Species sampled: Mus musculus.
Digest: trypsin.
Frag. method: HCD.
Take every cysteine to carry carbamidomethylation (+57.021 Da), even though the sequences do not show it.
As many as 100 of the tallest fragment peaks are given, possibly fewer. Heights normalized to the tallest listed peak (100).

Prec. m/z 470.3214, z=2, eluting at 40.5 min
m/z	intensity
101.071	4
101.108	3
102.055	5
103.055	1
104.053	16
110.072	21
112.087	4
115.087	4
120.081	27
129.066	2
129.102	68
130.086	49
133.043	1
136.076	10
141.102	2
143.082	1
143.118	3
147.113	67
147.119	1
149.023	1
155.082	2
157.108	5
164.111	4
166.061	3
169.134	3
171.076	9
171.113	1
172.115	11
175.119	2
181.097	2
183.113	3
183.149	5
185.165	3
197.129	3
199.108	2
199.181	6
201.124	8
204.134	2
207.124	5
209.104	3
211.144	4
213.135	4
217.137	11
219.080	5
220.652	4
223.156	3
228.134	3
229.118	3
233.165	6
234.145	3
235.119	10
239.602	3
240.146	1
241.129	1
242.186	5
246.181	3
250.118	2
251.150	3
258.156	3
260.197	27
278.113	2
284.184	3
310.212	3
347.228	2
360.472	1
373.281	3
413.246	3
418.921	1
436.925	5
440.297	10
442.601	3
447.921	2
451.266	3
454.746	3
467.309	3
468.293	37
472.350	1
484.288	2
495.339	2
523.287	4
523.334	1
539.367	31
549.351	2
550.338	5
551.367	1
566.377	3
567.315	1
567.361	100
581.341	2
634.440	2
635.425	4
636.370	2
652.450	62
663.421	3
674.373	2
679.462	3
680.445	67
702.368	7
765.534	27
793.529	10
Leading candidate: RTPIVIIK - 99%
Modifications: none | Elemental formula: C44H82N12O10 | Monoisotopic mass: 938.6277 Da | Precursor mass error: +0.6 ppm | Bonds covered: 5 of 7 | Source protein: Scinderin (Scin, Q60604) | Neutral mass: 938.628 Da
Peak annotations: 101.11 (imm K) | 112.09 (imm R-17) | 129.10 (y1-18) | 130.09 (y1-17) | 147.11 (y1) | 171.11 (internal-TP-28) | 181.10 (internal-TP-18) | 183.15 (internal-PI-28) | 199.11 (internal-TP) | 211.14 (internal-PI) | 240.15 (b2-18) | 241.13 (b2-17) | 242.19 (y2-18) | 258.16 (b2) | 260.20 (y2) | 284.18 (b5^2+) | 310.21 (internal-PIV) | 373.28 (y3) | 440.30 (a4) | 451.27 (b4-17) | 468.29 (b4) | 472.35 (y4) | 539.37 (a5) | 549.35 (b5-18) | 550.34 (b5-17) | 567.36 (b5) | 652.45 (a6) | 663.42 (b6-17) | 680.45 (b6) | 765.53 (a7) | 793.53 (b7)